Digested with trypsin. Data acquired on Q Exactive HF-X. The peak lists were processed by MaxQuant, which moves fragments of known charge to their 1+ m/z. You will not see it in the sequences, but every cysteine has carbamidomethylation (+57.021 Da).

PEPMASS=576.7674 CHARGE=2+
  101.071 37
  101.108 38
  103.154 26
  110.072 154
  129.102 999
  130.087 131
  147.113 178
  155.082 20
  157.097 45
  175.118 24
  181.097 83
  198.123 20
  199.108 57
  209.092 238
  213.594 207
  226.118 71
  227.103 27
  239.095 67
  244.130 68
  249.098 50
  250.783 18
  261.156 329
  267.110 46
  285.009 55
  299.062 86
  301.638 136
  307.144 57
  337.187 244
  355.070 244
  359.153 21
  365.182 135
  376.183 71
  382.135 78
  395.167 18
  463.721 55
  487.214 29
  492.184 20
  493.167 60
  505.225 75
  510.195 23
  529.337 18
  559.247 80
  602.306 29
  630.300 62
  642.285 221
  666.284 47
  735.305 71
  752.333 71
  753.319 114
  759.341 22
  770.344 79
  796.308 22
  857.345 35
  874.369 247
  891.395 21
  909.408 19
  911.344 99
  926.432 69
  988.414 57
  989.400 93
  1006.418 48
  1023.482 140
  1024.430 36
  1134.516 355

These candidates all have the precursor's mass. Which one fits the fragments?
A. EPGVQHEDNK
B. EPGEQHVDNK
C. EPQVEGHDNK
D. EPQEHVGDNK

EPGVQHEDNK, option A.

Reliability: 99%
What each peak is: 147.113 -> y1; 261.156 -> y2; 376.183 -> y3; 505.225 -> y4; 642.285 -> y5; 770.344 -> y6; 926.432 -> y8; 463.721 -> y8 2+; 1023.482 -> y9; 227.103 -> b2; 1006.418 -> b9; 129.102 -> y1-H2O; 130.087 -> y1-NH3; 244.130 -> y2-NH3; 359.153 -> y3-NH3; 487.214 -> y4-H2O; 752.333 -> y6-H2O; 753.319 -> y6-NH3; 909.408 -> y8-NH3; 209.092 -> b2-H2O; 365.182 -> b4-H2O; 630.300 -> b6-H2O; 759.341 -> b7-H2O; 874.369 -> b8-H2O; 988.414 -> b9-H2O; 989.400 -> b9-NH3; 199.108 -> a2; 155.082 -> internal-PG; 157.097 -> internal-GV; 249.098 -> internal-HE-H2O; 267.110 -> internal-HE; 382.135 -> internal-HED; 395.167 -> internal-QHE; 510.195 -> internal-QHED; 101.071 -> immonium Q; 101.108 -> immonium K; 110.072 -> immonium H